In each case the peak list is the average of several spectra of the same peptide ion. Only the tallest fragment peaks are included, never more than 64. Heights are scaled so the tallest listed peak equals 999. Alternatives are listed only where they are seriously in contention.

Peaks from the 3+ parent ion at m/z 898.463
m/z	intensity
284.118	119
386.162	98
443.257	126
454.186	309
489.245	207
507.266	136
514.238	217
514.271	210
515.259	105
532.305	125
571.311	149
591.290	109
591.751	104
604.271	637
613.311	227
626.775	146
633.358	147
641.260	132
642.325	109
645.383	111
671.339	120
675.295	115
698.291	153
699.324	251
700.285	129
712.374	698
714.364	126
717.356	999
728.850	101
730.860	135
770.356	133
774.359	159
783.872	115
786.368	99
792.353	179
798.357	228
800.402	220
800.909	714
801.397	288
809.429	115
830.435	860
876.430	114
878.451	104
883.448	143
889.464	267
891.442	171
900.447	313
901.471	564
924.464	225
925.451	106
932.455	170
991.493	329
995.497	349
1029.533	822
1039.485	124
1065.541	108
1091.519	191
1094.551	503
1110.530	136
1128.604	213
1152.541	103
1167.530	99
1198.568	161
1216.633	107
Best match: VVVPMWPEGVPESASVQAILDWQR, firm, 99%
Molecular formula: C123H189N31O35S
Share of listed intensity explained: 51%
Bonds covered: 13 of 23
Protein: Phospholipase D alpha 1 (PLD1, Q43270)
Protein's organism: Zea mays
Residues whose order the peaks leave open: P4-W6, P11-S15, W22-R24
Labelled peaks: 717.356 is y5, 830.435 is y6, 1029.533 is y8, 712.374 is b6, 604.271 is y4, 901.471 is y7, 1094.551 is b10, 995.497 is b9, 991.493 is y18++, 800.402 is y14++, 514.238 is int VPMW, 1128.604 is y9, 489.245 is y3, 1198.568 is y21++, 698.291 is int PMWPEG, 883.448 is y7-H2O, 641.260 is int PMWPE, 284.118 is int PEG, 809.429 is b7, 515.259 is y8++, 878.451 is y16++

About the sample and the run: Taxonomy: Zea mays. The experiment used CID for fragmentation.